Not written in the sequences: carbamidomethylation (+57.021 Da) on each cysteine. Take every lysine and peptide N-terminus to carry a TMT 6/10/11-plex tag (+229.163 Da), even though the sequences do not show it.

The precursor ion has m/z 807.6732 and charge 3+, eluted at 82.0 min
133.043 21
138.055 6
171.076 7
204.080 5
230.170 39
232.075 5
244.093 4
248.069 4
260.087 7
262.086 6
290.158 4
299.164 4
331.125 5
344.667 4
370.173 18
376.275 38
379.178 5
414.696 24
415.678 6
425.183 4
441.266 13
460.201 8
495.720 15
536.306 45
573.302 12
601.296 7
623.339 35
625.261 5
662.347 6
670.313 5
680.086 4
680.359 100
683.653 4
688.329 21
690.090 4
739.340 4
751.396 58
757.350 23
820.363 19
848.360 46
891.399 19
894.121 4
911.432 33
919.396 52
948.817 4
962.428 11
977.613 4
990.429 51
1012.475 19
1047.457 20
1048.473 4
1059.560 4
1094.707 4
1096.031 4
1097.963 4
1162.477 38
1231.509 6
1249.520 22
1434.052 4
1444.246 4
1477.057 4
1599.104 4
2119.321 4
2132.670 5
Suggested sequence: PNCSCAAGDSCTCAGSCK
Conf.: very strong
Other possibilities: n/a
Theoretical neutral mass: 2420.0053 Da
Mass error: -3.1 ppm
Share of listed intensity explained: 78%
Cleavages seen: 16 of 17
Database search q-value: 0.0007
From protein: Metallothionein-2 (MT2A, P02795)
Precursor neutral mass: 2419.998 Da
Specificity: one end was not made by the enzyme
Fragment assignments: 133.04: imm(C(cam)); 204.08: int CA-CO; 230.17: intact tag; 232.08: int CA; 244.09: int AGD; 248.07: int CS; 260.09: int GDS; 262.09: int CT; 331.13: int AGDS; 376.28: y1; 441.27: b2; 536.31: y2; 573.30: a3; 601.30: b3; 623.34: y3; 662.35: y4-H2O; 670.31: b4-H2O; 680.36: y4; 688.33: b4; 751.40: y5; 820.36: a5; 848.36: b5; 891.40: a6; 911.43: y6; 919.40: b6; 990.43: b7; 1012.48: y7; 1047.46: b8; 1162.48: b9; 1231.51: b10-H2O; 1249.52: b10

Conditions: The sample was prepared from Homo sapiens. Sample details: material: lung tissue; clinical group: never-smoker lung adenocarcinoma without EGFR or ALK alteration; extract: tryptic peptides, high-pH reversed-phase fraction, global proteome; fraction: 6. For digestion, trypsin was used. MS2 spectra: HCD, acquired on Q Exactive.